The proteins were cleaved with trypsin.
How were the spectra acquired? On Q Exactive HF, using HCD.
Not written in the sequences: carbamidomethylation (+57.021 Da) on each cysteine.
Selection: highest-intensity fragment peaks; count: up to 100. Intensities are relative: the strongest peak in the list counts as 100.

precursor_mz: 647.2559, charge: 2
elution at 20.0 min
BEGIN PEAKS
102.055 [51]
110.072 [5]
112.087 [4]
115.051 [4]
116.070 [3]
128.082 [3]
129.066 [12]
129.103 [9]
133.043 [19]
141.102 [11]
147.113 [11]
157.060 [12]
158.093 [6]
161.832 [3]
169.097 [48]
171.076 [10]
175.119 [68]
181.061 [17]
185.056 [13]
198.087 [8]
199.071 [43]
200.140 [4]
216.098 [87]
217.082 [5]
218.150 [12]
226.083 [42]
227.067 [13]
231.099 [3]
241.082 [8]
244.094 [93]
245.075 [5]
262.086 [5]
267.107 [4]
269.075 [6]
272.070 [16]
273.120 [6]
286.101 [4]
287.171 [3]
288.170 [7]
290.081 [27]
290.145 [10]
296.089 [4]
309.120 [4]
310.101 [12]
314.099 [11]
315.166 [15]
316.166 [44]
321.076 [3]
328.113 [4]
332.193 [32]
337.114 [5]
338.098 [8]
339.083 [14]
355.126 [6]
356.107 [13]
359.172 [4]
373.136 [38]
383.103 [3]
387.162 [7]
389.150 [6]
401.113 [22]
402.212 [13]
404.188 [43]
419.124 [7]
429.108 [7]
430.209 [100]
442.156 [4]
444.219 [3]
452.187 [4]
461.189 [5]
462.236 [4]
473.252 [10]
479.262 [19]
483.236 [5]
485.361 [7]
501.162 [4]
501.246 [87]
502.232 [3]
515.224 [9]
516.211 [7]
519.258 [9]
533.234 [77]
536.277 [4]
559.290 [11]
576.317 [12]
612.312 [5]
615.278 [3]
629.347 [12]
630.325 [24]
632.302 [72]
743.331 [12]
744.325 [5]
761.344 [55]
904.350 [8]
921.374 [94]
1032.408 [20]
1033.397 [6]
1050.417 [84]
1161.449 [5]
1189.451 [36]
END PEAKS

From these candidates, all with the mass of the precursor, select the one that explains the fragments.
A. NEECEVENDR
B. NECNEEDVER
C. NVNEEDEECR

Option A: NEECEVENDR. Matched b and y ions stand at 11 for A, 3 for B and 1 for C.

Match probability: 0.99
Marked peaks:
102.055 imm(E)
112.087 imm(R-NH3)
133.043 imm(C(cam))
158.093 y1-NH3
175.119 y1
216.098 a2
226.083 b2-H2O
227.067 b2-NH3
244.094 b2
262.086 int. EC-CO
272.070 int. EC-H2O
273.120 y2-NH3
290.081 int. EC
290.145 y2
355.126 b3-H2O
356.107 b3-NH3
373.136 b3
387.162 y3-NH3
389.150 int. CEV
401.113 int. EEC-H2O
404.188 y3
419.124 int. EEC
452.187 y7-H2O^2
461.189 y7^2
515.224 y4-H2O
516.211 y4-NH3
533.234 y4
615.278 y5-NH3
632.302 y5
743.331 y6-H2O
744.325 y6-NH3
761.344 y6
904.350 y7-NH3
921.374 y7
1032.408 y8-H2O
1033.397 y8-NH3
1050.417 y8
1161.449 y9-H2O